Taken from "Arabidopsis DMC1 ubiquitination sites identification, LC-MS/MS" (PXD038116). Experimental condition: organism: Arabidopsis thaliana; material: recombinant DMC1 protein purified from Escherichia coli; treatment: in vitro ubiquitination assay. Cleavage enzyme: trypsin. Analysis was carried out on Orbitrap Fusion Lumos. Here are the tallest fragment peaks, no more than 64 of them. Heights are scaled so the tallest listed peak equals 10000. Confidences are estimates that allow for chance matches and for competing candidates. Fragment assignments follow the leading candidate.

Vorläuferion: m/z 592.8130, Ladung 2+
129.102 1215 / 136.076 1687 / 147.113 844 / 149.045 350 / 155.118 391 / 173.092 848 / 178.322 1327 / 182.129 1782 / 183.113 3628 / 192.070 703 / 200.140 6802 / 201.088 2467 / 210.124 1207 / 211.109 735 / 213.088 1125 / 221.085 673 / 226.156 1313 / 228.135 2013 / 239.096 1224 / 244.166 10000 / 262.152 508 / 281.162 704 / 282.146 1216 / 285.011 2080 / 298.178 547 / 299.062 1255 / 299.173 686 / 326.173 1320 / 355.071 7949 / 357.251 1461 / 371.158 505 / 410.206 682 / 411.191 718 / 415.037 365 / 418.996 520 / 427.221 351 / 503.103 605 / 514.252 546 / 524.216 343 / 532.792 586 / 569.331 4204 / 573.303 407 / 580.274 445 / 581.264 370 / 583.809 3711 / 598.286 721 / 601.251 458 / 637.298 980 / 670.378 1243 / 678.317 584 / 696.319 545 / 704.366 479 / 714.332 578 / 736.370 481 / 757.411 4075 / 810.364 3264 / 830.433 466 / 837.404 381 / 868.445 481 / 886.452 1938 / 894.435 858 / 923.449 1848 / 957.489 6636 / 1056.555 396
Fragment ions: y1 +K 147.113; y2 +P 244.166; y3 +I 357.251; y5 +PD 569.331; y6 +T 670.378; y7 +S 757.411; y8 +E 886.452; y9 +A 957.489; y10 +V 1056.555; b2 +QV 228.135; b3 +A 299.173; y1-H2O 129.102; y2-H2O 226.156; y8-H2O 868.445; b2-H2O 210.124; b2-NH3 211.109; b3-H2O 281.162; b3-NH3 282.146; b4-H2O 410.206; b4-NH3 411.191; b6-H2O 598.286; b7-NH3 696.319; b8-H2O 810.364; b9-H2O 923.449; a2 200.140; precursor-H2O^2 583.809; int. AE-CO 173.092; int. AE 201.088; int. PD 213.088; int. PDI 326.173; int. TPDI 427.221
Best hit: QVAESTPDIPK
Estimated probability: 99%
Other possibilities: none found
Monoisotopic mass: 1183.6085 Da
Error: +2.5 ppm
Explained intensity: 66%
Cleavages seen: 9 of 10
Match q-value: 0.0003
Neutral mass: 1183.611 Da
Residues the ladder does not order: P7-D8
Probable co-eluting peptide: GAYGTVIM(ox)DSR (2+), giving y2 262.152; y4 524.216; y5 637.298; y6 736.370; y8 894.435